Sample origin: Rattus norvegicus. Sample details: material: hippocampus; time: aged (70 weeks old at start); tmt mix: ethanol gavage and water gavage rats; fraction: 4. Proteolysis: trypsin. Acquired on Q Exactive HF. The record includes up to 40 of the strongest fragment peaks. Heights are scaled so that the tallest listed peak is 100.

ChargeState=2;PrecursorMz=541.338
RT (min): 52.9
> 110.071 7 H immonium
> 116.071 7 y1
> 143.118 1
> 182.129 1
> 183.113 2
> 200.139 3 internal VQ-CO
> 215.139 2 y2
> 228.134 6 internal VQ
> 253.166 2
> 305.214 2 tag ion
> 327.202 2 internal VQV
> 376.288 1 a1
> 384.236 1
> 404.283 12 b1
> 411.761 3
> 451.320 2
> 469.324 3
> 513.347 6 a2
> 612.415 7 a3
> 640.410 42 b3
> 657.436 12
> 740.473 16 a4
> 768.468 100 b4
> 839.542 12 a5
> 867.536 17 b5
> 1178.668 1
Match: [TMTpro]-VHVQVVP
Posterior probability: 95%
PTMs: a TMTpro tag on the N-terminus
Calculated mass: 1080.6616 Da
Share of listed intensity explained: 90%
Backbone bonds with an ion: 5 of 6
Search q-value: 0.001
Protein's organism: Rattus norvegicus
Residues the ladder does not order: H2-V3